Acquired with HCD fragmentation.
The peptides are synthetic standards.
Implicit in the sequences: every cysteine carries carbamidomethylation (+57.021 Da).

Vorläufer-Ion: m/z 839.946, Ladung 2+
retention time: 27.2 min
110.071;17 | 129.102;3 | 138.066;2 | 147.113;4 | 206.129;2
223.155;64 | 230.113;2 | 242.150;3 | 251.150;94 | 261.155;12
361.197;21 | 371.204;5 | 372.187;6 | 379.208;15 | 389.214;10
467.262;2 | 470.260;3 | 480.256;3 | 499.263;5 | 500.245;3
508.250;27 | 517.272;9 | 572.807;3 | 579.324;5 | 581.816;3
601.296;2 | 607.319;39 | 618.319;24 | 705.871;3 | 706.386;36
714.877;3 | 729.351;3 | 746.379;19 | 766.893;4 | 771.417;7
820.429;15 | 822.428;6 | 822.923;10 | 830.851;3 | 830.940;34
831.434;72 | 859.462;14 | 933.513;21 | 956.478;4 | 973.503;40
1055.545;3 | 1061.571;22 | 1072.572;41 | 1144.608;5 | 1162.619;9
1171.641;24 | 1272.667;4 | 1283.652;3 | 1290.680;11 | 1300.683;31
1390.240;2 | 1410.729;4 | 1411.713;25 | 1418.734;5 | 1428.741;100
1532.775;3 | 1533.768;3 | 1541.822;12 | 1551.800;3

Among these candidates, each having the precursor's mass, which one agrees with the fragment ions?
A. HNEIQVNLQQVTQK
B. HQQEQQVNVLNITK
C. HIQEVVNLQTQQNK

C = HIQEVVNLQTQQNK. The b and y ion matches total 5 for A, 5 for B and 30 for C.

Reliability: 0.99
Peak identities: 147.113 is y1 +K, 261.155 is y2 +N, 389.214 is y3 +Q, 517.272 is y4 +Q, 618.319 is y5 +T, 746.379 is y6 +Q, 859.462 is y7 +L, 973.503 is y8 +N, 1072.572 is y9 +V, 1171.641 is y10 +V, 1300.683 is y11 +E, 1428.741 is y12 +Q, 714.877 is y12(2+), 1541.822 is y13 +I, 771.417 is y13(2+), 251.150 is b2 +HI, 379.208 is b3 +Q, 508.250 is b4 +E, 607.319 is b5 +V, 706.386 is b6 +V, 820.429 is b7 +N, 933.513 is b8 +L, 467.262 is b8(2+), 1061.571 is b9 +Q, 1162.619 is b10 +T, 581.816 is b10(2+), 1290.680 is b11 +Q, 1418.734 is b12 +Q, 1532.775 is b13 +N, 766.893 is b13(2+), 129.102 is y1-18, 371.204 is y3-18, 372.187 is y3-17, 499.263 is y4-18, 500.245 is y4-17, 601.296 is y5-17, 729.351 is y6-17, 956.478 is y8-17, 1055.545 is y9-17, 1283.652 is y11-17, 1410.729 is y12-18, 1411.713 is y12-17, 705.871 is y12-18(2+), 361.197 is b3-18, 1144.608 is b10-18, 572.807 is b10-18(2+), 1272.667 is b11-18, 223.155 is a2, 480.256 is a4, 579.324 is a5, 830.940 is precursor-18(2+), 831.434 is precursor-17(2+), 230.113 is int(QT), 242.150 is int(IQ), 470.260 is int(IQEV), 110.071 is imm. H, 1533.768 is b13 13C